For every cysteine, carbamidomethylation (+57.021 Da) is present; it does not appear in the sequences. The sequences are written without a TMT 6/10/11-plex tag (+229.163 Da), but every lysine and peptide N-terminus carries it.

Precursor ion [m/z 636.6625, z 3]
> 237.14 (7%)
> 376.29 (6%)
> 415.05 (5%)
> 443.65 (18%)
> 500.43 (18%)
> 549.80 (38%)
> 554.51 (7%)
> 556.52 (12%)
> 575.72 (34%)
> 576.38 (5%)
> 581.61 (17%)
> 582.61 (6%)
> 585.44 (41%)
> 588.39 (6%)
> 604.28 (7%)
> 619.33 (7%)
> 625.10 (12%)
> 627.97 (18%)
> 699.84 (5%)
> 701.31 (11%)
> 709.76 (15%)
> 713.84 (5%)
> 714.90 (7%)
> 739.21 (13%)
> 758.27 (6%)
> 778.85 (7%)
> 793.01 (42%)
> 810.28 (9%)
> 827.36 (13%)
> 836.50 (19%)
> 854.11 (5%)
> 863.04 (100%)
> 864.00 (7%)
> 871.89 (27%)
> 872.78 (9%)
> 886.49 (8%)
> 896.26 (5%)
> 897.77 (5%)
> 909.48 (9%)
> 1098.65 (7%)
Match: GSDVIGAGLVANDWSAF
ID confidence: confident, 99%
Elemental formula: C83[13C]4H131N20[15N]O27
Intensity explained: 69%
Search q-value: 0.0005
From protein: Eukaryotic translation initiation factor 6 (EIF6, A0ABQ8UQ46)
Protein positions: 188-204
Taxon: Paratrimastix pyriformis
Neutral mass: 1906.966 Da
Fragment annotation: 863.04 = b16-H2O 2+, 793.01 = b14 2+, 585.44 = b11 2+, 549.80 = b10 2+, 871.89 = b16 2+, 836.50 = b15 2+, 443.65 = b8 2+, 500.43 = b9 2+, 739.21 = y6, 827.36 = b15-H2O 2+, 625.10 = y5, 701.31 = b5, 810.28 = y7, 909.48 = y8, 886.49 = b8, 237.14 = y2, 1098.65 = b10, 758.27 = b6, 588.39 = b4, 699.84 = b13 2+, 576.38 = b11-H2O 2+

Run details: Organism(s): Paratrimastix pyriformis. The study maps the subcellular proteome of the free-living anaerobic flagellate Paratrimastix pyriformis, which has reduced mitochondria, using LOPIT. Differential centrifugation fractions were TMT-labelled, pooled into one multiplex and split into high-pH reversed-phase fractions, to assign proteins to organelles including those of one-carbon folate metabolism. Recorded for this sample: material: cells; tmt channels: differential centrifugation subcellular fractions (LOPIT). Protease used: trypsin. Fragmentation: CID; instrument: Orbitrap Fusion. Fragments were measured at unit resolution, so match them within 0.5 m/z.